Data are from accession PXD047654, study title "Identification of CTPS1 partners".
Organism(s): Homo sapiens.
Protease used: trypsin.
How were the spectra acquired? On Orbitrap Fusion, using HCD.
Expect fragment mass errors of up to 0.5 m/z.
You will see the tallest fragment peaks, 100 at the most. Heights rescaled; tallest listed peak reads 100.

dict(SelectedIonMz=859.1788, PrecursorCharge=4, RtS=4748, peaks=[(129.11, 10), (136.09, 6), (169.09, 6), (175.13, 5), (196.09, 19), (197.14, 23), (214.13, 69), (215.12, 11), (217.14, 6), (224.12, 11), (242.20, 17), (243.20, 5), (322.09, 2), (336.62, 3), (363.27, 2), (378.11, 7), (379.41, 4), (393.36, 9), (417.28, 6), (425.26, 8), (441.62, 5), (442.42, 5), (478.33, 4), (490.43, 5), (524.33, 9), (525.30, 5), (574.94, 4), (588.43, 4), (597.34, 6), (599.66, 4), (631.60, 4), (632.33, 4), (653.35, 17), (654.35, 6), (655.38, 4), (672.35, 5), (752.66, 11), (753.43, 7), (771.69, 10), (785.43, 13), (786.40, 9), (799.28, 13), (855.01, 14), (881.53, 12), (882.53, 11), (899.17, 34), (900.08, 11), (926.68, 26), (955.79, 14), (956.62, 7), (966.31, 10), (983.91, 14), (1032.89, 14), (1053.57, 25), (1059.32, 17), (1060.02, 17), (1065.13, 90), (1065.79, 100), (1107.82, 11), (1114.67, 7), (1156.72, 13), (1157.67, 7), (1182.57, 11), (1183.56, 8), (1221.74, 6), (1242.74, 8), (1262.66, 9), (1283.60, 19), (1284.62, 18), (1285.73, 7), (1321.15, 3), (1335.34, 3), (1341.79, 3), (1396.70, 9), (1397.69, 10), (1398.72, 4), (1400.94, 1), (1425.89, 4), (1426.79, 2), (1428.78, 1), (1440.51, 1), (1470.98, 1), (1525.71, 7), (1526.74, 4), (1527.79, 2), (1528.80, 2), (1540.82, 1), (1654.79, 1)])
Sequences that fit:
  QIPFGDVRLPPPADYNKEITEGDEVEVYSR - high, 99%
Elemental formula: C153H233N39O51 | Calculated monoisotopic mass: 3432.6838 Da | Precursor error: +0.7 ppm | Matched intensity: 45% | Cleavages seen: 17 of 29 | Source protein: RNA-binding protein FXR2 (FXR2, P51116) | Position in protein: 51-80 | Measured neutral mass: 3432.686 Da
Fragment annotation:
ion	m/z
y1+	175.13
y3+	425.26
y4+	524.33
y5+	653.35
y7+	881.53
y9+	1053.57
y10+	1182.57
y11+	1283.60
y12+	1396.70
y13+	1525.71
y16++	966.31
y18++	1059.32
y19++	1107.82
y26+++	983.91
y27+++	1032.89
y28+++	1065.13
b2+	242.20
b14++	752.66
b24++	1341.79
b2-H2O+	224.12
a2+	214.13
prec-H2O++++	855.01
immonium Y	136.09
y5+ isotope	654.35
y10+ isotope	1183.56
y11+ isotope	1284.62
y13+ isotope	1526.74